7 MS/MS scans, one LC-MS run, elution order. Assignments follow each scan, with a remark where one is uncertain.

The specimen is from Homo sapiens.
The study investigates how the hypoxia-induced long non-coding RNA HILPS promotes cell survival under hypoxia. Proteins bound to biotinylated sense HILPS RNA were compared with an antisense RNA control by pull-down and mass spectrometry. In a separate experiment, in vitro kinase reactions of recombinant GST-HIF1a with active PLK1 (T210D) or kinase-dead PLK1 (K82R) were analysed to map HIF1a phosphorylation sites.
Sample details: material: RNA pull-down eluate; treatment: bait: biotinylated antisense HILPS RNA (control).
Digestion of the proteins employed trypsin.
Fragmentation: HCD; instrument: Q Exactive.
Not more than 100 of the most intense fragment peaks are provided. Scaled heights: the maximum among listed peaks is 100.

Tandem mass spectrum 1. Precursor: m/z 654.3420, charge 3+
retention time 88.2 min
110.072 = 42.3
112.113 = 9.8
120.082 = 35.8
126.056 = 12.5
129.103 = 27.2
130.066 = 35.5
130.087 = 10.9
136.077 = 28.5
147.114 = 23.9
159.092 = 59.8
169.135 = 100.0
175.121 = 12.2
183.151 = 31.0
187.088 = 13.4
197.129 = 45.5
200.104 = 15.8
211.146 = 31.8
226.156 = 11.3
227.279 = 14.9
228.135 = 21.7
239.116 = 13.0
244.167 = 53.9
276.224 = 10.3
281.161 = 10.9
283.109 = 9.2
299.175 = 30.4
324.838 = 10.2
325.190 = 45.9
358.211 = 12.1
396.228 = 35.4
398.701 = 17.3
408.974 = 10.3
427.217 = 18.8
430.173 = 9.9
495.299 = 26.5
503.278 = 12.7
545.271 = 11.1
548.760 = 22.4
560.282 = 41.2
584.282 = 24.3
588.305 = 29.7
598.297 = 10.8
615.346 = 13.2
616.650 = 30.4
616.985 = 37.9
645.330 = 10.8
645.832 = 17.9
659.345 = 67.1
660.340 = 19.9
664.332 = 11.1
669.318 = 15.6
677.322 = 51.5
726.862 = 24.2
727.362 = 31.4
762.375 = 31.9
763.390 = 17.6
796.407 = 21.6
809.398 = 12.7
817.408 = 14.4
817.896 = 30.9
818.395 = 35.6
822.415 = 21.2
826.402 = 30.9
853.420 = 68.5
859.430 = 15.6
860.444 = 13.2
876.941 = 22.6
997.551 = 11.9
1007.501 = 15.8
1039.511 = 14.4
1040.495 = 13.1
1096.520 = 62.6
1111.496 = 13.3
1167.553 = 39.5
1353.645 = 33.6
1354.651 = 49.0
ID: IPVQAVWAGWGHASE(me)NPK (0.85)
Precursor mass error: +4.4 ppm
Stretches of unproven order: S14-E15
Peak identities:
* 110.072 = immonium H
* 129.103 = y1-H2O
* 130.087 = y1-NH3
* 147.114 = y1
* 159.092 = immonium W
* 169.135 = int(PV-CO)
* 183.151 = a2
* 197.129 = int(PV)
* 200.104 = int(QA)
* 211.146 = b2
* 226.156 = y2-H2O
* 228.135 = int(VQ)
* 244.167 = y2
* 299.175 = int(VQA)
* 325.190 = int(PVQ)
* 358.211 = y3
* 396.228 = int(PVQA)
* 398.701 = y7^2
* 427.217 = y8^2
* 548.760 = y10^2
* 584.282 = y11^2
* 588.305 = y5
* 616.650 = y17^3
* 616.985 = y17^3 isotope
* 659.345 = y6
* 677.322 = y12^2
* 726.862 = y13^2
* 727.362 = y13^2 isotope
* 762.375 = y14^2
* 796.407 = y7
* 817.408 = y15-H2O^2
* 817.896 = y15-NH3^2
* 818.395 = y15-NH3^2 isotope
* 826.402 = y15^2
* 853.420 = y8
* 859.430 = b16^2
* 1039.511 = y9
* 1096.520 = y10
* 1167.553 = y11
* 1353.645 = y12
* 1354.651 = y12 isotope

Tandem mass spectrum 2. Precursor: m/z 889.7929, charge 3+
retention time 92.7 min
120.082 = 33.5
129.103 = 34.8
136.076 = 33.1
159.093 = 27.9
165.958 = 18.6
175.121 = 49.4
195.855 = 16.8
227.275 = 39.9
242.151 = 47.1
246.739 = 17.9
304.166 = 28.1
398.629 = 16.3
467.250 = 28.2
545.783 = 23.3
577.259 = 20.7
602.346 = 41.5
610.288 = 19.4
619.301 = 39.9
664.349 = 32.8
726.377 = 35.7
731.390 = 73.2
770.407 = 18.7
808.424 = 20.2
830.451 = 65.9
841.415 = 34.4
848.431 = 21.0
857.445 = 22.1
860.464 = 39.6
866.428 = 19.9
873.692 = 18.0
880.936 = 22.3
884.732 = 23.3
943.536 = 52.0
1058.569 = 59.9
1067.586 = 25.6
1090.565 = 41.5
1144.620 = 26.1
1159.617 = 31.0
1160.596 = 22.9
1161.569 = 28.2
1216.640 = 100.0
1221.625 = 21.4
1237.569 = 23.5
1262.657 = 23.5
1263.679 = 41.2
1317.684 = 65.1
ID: LQVEH(cam)PVTEM(ox)ITGTDLVEWQLR (0.45); LQVE(cam)HPVTEM(ox)ITGTDLVEWQLR (0.30)
These differ only in where the modification sits.
Peak identities for the first candidate:
* 159.093 = immonium W
* 175.121 = y1
* 242.151 = b2
* 545.783 = b9^2
* 602.346 = y4
* 610.288 = b10-H2O^2
* 619.301 = b10^2
* 664.349 = b5
* 726.377 = b12^2
* 731.390 = y5
* 830.451 = y6
* 860.464 = b7
* 943.536 = y7
* 1058.569 = y8
* 1090.565 = b9
* 1159.617 = y9
* 1216.640 = y10
* 1237.569 = b10
* 1317.684 = y11

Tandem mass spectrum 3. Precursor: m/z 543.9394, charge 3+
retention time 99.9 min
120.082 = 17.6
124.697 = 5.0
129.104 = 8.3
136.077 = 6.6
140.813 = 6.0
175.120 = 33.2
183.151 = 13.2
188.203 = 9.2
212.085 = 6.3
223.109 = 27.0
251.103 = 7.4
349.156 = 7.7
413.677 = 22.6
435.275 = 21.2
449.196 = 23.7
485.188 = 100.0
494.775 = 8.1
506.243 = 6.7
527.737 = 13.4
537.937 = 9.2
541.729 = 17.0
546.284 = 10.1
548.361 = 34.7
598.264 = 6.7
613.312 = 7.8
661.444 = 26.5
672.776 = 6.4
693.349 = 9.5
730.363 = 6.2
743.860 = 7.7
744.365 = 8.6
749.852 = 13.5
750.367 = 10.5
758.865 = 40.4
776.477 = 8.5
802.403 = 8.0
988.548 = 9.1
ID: IGSFGPQEDLLFLR + a potassium ion in place of a proton (+37.956 Da) (site open) (0.90)
Taxon: Homo sapiens
Peak identities:
* 120.082 = immonium F
* 175.120 = y1
* 349.156 = int(GSFG)
* 435.275 = y3
* 537.937 = precursor-H2O^3
* 548.361 = y4
* 613.312 = y10^2
* 661.444 = y5
* 730.363 = y12^2
* 749.852 = y13-H2O^2
* 750.367 = y13-NH3^2
* 758.865 = y13^2
* 776.477 = y6

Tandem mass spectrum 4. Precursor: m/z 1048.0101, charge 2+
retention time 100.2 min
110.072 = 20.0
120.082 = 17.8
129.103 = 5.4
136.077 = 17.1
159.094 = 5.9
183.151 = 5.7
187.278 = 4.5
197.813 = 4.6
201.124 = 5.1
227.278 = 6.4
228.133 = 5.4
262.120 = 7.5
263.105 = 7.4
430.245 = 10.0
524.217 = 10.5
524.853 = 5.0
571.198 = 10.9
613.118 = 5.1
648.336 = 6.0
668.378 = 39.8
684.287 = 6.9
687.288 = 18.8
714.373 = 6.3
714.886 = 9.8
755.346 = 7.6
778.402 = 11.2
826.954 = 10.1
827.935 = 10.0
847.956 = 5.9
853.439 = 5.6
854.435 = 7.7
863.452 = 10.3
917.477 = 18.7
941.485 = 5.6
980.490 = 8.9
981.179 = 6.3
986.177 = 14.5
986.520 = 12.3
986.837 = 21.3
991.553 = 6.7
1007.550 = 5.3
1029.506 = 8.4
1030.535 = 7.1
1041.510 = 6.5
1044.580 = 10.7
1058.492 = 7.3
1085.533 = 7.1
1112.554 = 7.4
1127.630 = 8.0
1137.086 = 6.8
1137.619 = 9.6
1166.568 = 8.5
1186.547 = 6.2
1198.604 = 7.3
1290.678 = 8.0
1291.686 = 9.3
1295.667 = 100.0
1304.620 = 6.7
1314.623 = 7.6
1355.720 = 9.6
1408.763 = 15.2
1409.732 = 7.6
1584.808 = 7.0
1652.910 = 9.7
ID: DFFNYLPLSSQDPAPVRE (0.90)
Precursor mass error: -0.1 ppm
Taxon: Homo sapiens
Stretches of unproven order: D1-F2, F3-N4, S9-D12, P13-E18
Peak identities:
* 120.082 = immonium F
* 136.077 = immonium Y
* 263.105 = b2
* 524.217 = b4
* 648.336 = y12^2
* 668.378 = y6
* 687.288 = b5
* 980.490 = y9-H2O
* 1085.533 = y10
* 1166.568 = b10-H2O
* 1198.604 = y11
* 1295.667 = y12
* 1408.763 = y13

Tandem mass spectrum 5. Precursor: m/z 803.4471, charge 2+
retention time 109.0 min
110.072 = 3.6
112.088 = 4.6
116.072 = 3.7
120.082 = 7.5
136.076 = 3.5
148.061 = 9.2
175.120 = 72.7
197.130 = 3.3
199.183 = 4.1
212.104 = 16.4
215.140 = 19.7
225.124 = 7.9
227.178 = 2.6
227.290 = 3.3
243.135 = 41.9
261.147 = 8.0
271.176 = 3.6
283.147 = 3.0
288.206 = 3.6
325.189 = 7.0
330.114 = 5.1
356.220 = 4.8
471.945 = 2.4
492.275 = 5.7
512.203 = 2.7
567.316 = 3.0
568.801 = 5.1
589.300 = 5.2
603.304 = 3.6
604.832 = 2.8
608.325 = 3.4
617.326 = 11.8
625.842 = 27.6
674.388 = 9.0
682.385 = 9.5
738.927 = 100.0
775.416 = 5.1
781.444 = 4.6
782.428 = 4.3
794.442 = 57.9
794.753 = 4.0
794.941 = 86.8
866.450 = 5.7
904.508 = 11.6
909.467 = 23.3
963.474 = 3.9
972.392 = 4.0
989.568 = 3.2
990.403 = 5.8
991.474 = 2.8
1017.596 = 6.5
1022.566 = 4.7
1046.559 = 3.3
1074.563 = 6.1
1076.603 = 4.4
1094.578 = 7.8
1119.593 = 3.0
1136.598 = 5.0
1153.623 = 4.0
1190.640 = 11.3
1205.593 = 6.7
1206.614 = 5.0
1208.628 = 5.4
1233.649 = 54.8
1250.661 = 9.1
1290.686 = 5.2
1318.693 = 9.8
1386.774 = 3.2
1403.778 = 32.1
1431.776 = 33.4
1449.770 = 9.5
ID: no confident match

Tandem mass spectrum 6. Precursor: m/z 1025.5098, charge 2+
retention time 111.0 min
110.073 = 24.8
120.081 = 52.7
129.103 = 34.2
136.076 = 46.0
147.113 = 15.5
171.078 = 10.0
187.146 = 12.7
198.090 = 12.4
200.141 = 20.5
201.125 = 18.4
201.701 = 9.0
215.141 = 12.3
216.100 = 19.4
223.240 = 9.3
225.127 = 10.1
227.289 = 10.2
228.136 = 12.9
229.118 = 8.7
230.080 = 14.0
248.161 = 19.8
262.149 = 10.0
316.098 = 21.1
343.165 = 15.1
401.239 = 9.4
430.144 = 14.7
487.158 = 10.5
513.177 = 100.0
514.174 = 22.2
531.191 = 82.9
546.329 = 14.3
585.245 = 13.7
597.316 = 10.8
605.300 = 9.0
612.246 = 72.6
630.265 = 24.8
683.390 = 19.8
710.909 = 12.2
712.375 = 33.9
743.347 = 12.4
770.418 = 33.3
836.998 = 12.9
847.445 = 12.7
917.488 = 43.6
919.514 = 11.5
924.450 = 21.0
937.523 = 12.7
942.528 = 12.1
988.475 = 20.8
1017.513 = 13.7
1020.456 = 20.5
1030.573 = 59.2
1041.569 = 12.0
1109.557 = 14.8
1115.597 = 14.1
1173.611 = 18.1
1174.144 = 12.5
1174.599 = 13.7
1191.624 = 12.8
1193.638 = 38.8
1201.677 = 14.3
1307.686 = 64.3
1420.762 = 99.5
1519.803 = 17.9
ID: SD(-h2o)MNTVLNYIFSHAQVTK (0.70); S(-h2o)DMNTVLNYIFSHAQVTK (0.20)
These differ only in where the modification sits.
Taxon: Homo sapiens
Peak identities for the first candidate:
* 110.073 = immonium H
* 120.081 = immonium F
* 129.103 = y1-H2O
* 136.076 = immonium Y
* 147.113 = y1
* 198.090 = int(NT-H2O)
* 200.141 = int(LN-CO)
* 201.125 = int(TV)
* 216.100 = int(NT)
* 228.136 = int(LN)
* 248.161 = y2
* 316.098 = b3
* 430.144 = b4
* 513.177 = b5-H2O
* 531.191 = b5
* 546.329 = y5
* 597.316 = y10^2
* 612.246 = b6-H2O
* 630.265 = b6
* 683.390 = y6
* 743.347 = b7
* 770.418 = y7
* 917.488 = y8
* 1020.456 = b9
* 1030.573 = y9
* 1193.638 = y10
* 1307.686 = y11
* 1420.762 = y12

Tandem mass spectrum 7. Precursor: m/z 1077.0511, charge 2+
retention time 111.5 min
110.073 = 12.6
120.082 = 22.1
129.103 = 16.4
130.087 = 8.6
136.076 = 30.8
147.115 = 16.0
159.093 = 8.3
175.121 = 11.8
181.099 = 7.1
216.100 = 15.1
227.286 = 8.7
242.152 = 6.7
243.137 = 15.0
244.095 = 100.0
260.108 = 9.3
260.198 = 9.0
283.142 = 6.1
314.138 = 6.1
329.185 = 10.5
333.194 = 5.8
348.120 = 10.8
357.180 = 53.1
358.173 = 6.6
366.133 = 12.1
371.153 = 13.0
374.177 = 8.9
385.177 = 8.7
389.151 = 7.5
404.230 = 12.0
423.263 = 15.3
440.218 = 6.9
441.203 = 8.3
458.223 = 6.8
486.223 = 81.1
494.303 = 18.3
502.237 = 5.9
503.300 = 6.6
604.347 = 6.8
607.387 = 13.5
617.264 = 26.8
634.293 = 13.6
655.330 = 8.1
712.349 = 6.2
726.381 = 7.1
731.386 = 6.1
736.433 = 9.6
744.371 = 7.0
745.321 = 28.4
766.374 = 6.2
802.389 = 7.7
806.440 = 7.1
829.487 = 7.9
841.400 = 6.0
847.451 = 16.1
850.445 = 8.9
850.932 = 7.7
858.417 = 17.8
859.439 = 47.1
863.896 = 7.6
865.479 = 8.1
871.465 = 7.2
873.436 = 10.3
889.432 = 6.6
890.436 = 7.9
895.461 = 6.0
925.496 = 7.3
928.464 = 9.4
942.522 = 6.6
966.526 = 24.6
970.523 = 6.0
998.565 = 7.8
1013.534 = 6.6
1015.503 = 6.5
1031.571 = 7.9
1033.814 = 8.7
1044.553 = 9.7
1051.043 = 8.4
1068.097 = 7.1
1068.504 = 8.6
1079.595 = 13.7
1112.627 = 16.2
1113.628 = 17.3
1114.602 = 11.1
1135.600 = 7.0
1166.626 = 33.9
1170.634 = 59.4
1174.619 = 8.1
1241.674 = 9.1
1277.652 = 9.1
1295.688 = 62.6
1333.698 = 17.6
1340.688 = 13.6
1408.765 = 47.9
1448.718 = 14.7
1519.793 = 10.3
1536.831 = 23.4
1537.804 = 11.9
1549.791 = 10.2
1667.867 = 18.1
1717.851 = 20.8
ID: (cam)-ADLEMQIESLTEELAYLK (0.35)
Peak identities:
* 129.103 = y1-H2O
* 130.087 = y1-NH3
* 136.076 = immonium Y
* 147.115 = y1
* 216.100 = a2
* 242.152 = int(QI)
* 243.137 = int(LE)
* 244.095 = b2
* 260.108 = int(MQ)
* 260.198 = y2
* 329.185 = a3
* 357.180 = b3
* 374.177 = int(LEM)
* 389.151 = int(EMQ)
* 423.263 = y3
* 486.223 = b4
* 494.303 = y4
* 502.237 = int(LEMQ)
* 607.387 = y5
* 617.264 = b5
* 736.433 = y6
* 745.321 = b6
* 847.451 = y7-H2O
* 858.417 = b7
* 865.479 = y7
* 890.436 = y15-NH3^2
* 966.526 = y8
* 1079.595 = y9
* 1166.626 = y10
* 1277.652 = y11-H2O
* 1295.688 = y11
* 1408.765 = y12
* 1519.793 = y13-NH3
* 1536.831 = y13
* 1667.867 = y14